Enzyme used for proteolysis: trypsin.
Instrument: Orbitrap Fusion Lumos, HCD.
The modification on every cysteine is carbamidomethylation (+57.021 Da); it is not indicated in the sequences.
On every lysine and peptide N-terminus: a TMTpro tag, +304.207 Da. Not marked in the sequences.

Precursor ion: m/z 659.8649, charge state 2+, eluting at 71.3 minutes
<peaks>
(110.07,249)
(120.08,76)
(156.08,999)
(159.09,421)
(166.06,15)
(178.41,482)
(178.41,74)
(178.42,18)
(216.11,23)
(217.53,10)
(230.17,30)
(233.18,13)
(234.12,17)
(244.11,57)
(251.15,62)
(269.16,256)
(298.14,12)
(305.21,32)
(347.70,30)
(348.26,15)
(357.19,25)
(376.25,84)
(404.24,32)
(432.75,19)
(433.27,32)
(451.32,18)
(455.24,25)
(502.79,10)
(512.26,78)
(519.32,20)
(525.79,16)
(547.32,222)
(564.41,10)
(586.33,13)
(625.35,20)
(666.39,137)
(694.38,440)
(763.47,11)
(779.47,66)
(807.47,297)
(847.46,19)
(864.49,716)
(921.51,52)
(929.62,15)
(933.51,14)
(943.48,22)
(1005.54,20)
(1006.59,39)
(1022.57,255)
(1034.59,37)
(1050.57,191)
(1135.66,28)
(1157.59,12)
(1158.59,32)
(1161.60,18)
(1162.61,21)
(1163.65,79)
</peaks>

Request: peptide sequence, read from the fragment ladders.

The precursor has m/z 659.8649 and charge 2+, which gives a neutral mass of 1317.715 Da.

y series read C-terminus first; origin at water plus a proton (19.018):
y1 156.08: +137.06 = H
y2 269.16: +113.08 = L/I
y3 455.24: +186.08 = W
y4 512.26: +57.02 = G
y5 625.35: +113.09 = L/I
y(n) 943.48: +318.13 = an open gap
Delta (MH+ - last y): 375.24 = A with the terminal +304.21

In the b series, reading runs from the N-terminus and begins at a proton (1.007):
b1 376.25: +375.24 = A with the terminal +304.21
b2 433.27: +57.02 = G
b3 547.32: +114.05 = N
b4 694.38: +147.06 = F
b5 807.47: +113.09 = L/I
b6 864.49: +57.02 = G
b7 1050.57: +186.08 = W
b8 1163.65: +113.08 = L/I
(MH+ - H2O) less the final b ion: 137.06 = H

The matching sequence is AGNFIGWLH, which has a calculated mass of 1317.715 Da. The masses do not tell L from I, so that choice is not read from the ladders.

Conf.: 99%
What each peak is: H immonium (110.07), F immonium (120.08), y1 (156.08), W immonium (159.09), int. GW-CO (216.11), int. GW (244.11), y2-H2O (251.15), y2 (269.16), cleaved tag (305.21), a1 (348.26), int. IGW (357.19), b1 (376.25), b2 (433.27), y3 (455.24), y4 (512.26), a3 (519.32), b3 (547.32), y5 (625.35), a4 (666.39), b4 (694.38), a5 (779.47), b5 (807.47), b6-NH3 (847.46), b6 (864.49), y8 (943.48), a7 (1022.57), b7 (1050.57), a8 (1135.66), b8 (1163.65)